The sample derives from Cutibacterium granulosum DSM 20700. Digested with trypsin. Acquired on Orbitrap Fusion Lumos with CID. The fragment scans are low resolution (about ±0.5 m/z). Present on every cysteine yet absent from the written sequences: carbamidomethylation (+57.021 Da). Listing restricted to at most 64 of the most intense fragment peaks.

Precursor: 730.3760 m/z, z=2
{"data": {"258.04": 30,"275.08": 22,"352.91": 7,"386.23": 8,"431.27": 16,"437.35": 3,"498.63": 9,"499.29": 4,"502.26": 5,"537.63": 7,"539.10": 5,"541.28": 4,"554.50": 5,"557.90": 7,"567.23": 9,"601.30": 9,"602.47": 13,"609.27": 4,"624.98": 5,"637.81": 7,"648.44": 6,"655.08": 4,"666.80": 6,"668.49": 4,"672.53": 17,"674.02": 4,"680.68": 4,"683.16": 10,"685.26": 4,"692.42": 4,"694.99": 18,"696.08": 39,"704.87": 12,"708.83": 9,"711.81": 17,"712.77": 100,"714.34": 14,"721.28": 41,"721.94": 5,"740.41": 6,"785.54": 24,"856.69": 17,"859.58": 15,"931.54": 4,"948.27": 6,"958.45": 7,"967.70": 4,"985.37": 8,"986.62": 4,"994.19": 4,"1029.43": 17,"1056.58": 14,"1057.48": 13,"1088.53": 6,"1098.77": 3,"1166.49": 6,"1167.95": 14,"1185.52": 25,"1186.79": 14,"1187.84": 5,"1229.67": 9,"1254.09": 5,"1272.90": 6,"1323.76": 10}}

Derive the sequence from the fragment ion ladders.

Neutral precursor mass: 1458.737 Da, from m/z 730.3760 at charge 2+.

y ladder from the C-terminus, baseline water + proton = 19.018:
y 431.27: +412.25 = a gap that this step does not resolve
y 502.26: +70.99 = A
y 601.30: +99.04 = V
y 714.34: +113.04 = L/I
y 785.54: +71.20 = A
y 856.69: +71.15 = A
y 985.37: +128.68 = E
y 1056.58: +71.21 = A
y 1185.52: +128.94 = E
Interval from the last y ion to the full peptide (MH+): 274.22 = a gap, perhaps C(+57.02) + N, or H + H

We read the b series from the N-terminus, starting from a proton (1.007):
b2 275.08: +274.07 = a gap, perhaps C(+57.02) + N, or H + H
b 859.58: +584.50 = a gap that this step does not resolve
b 958.45: +98.87 = V
b 1029.43: +70.98 = A
Spacing between the final b ion and MH+ minus water: 412.30 = a gap that this step does not resolve

Combined: [274.07 Da]EAEAALVA[412.25 Da]. These steps give only the mass of each gap. L stands for leucine or isoleucine, which have the same mass.

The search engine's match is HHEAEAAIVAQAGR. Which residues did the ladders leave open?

274.07 Da is HH, whose residues add up to 274.118.
412.25 Da is QAGR, whose residues add up to 412.218.
Peptide mass: 1458.733 Da (calculated).

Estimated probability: 0.99
Assignments: 431.27 (y4), 502.26 (y5), 601.30 (y6), 714.34 (y7), 785.54 (y8), 856.69 (y9), 985.37 (y10), 1056.58 (y11), 1185.52 (y12), 275.08 (b2), 859.58 (b8), 958.45 (b9), 1029.43 (b10), 386.23 (b3-H2O), 721.28 (precursor-H2O^2)